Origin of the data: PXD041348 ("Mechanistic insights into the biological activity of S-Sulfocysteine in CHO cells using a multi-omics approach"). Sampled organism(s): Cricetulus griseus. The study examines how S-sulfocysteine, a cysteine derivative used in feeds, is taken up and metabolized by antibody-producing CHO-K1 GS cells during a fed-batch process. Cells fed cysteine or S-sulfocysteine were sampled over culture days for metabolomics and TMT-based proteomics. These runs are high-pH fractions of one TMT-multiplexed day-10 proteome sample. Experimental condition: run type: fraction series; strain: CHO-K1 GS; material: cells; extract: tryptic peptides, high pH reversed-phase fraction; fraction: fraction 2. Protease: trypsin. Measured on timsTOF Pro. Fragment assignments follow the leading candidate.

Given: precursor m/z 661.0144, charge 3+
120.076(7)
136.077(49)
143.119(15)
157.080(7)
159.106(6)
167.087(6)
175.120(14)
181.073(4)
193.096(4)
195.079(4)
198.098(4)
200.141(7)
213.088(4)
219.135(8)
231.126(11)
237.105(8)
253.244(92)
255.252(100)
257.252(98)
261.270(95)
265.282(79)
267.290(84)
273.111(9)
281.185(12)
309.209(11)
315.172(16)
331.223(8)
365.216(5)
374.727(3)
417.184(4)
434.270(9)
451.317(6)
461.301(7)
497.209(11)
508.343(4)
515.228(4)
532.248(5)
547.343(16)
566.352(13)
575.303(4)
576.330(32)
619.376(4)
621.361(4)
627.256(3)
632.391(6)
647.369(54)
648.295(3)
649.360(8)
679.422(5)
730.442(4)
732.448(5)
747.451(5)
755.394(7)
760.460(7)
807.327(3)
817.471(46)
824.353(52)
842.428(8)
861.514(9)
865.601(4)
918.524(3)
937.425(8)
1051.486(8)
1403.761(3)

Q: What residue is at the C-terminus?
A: R, that is, arginine.

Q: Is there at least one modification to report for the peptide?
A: The answer is yes: a TMTpro tag on the N-terminus.

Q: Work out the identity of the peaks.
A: 136.08: imm Y, 175.12: y1, 461.30: b2, 515.23: y4-NH3, 532.25: y4, 576.33: b3, 619.38: a4, 647.37: b4, 760.46: b5, 807.33: y6-NH3, 817.47: b6, 824.35: y6, 937.43: y7, 1051.49: y8

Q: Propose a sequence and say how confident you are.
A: (tmtpro)-GVDALGLNIYEQNDR - 0.99